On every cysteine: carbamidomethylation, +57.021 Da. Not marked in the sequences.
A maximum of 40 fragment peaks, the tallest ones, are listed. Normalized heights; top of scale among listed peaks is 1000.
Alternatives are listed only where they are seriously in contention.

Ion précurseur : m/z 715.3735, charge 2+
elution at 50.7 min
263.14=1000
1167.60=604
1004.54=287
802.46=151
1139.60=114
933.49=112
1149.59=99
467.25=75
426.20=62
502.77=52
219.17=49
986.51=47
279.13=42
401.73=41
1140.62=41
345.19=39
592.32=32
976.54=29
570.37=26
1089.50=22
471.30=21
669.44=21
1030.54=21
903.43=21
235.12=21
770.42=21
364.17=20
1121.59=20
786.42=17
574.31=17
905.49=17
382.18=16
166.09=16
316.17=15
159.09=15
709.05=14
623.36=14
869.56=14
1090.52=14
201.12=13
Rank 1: HPFPLPLMAYPF - very strong, 99%
Modified residues: none | Formula: C73H100N14O14S | Monoisotopic mass: 1428.7264 Da | Precursor mass error: +4.2 ppm | Matched intensity: 88% | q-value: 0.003 | Protein: Prospero homeobox protein 1 (Prox1, P48437) | Protein positions: 482-493 | Organism: Mus musculus | Measured neutral mass: 1428.732 Da
Fragment ions: 166.09: y1+, 235.12: b2+, 263.14: y2+, 316.17: internal LMA, 345.19: b6++, 364.17: b3-H2O+, 382.18: b3+, 401.73: b7++, 426.20: y3+, 467.25: b8++, 502.77: b9++, 574.31: b5-H2O+, 592.32: b5+, 623.36: internal PLPLMA, 802.46: b7+, 933.49: b8+, 976.54: a9+, 986.51: b9-H2O+, 1004.54: b9+, 1139.60: a10+, 1149.59: b10-H2O+, 1167.60: b10+

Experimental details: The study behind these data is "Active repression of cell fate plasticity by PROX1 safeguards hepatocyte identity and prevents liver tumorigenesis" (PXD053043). The sample was obtained from Mus musculus. Sample conditions: strain: C57BL/6N; extract: nuclear lysate immunoprecipitation. Proteolytic enzyme: trypsin. MS2 spectra: HCD, acquired on Orbitrap Exploris 480.